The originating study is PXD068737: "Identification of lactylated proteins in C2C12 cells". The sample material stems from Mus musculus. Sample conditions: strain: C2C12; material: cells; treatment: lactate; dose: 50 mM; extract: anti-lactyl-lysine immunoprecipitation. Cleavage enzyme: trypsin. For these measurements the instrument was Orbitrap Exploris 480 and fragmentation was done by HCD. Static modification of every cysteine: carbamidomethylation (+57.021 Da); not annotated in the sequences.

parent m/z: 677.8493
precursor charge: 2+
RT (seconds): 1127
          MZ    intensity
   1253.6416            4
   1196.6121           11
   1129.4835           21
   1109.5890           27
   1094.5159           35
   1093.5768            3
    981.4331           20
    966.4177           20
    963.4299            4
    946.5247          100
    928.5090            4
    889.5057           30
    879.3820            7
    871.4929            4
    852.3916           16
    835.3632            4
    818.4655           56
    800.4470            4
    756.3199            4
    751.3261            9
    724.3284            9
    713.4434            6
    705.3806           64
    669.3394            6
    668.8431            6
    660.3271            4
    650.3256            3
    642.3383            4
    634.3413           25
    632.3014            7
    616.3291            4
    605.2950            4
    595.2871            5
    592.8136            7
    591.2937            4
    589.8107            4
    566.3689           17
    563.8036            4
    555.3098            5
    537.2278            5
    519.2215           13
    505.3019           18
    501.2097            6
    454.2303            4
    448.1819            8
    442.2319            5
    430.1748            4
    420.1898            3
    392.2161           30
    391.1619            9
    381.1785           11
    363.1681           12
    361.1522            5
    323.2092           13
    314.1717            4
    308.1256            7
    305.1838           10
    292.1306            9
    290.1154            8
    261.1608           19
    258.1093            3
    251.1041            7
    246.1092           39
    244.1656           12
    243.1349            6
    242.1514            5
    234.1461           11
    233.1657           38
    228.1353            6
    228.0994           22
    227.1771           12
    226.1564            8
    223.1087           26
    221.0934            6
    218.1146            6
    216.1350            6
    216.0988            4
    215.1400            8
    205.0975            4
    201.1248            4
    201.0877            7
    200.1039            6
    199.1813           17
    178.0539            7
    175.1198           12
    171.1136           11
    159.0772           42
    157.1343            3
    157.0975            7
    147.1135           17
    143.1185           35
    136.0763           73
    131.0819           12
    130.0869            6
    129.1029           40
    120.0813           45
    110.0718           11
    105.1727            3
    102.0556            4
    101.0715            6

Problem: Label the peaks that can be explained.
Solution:
102.0556 immonium E
129.1029 y1-H2O
130.0869 y1-NH3
131.0819 a2
136.0763 immonium Y
147.1135 y1
159.0772 b2
201.0877 int AE
201.1248 int IS
215.1400 int EI-CO
216.1350 y2-H2O
218.1146 a3
221.0934 int YG
223.1087 int SY-CO
228.0994 b3-H2O
234.1461 y2
242.1514 int GAL
243.1349 int EI
246.1092 b3
251.1041 int SY
290.1154 int GSY-H2O
292.1306 int YGA
305.1838 y3
308.1256 int GSY
314.1717 int LAE
391.1619 b4-H2O
392.2161 y4
448.1819 b5-H2O
505.3019 y5
519.2215 b6-H2O
537.2278 b6
589.8107 y12-H2O(2+)
616.3291 y6-H2O
632.3014 b7-H2O
634.3413 y6
668.8431 precursor-H2O(2+)
669.3394 precursor-NH3(2+)
705.3806 y7
818.4655 y8
871.4929 y9-H2O
889.5057 y9
928.5090 y10-H2O
946.5247 y10
1109.5890 y11
1196.6121 y12
1253.6416 y13

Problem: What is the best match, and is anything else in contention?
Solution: TGSYGALAEISASK, probability 0.99
Likely co-fragmented peptide: ILYSQCGDLMR, 2+, precursor 678.33. Ions: y1 175.1198, b2 227.1771, y5 591.2937, y6 751.3261, y7 879.3820, y8 966.4177, y9 1129.4835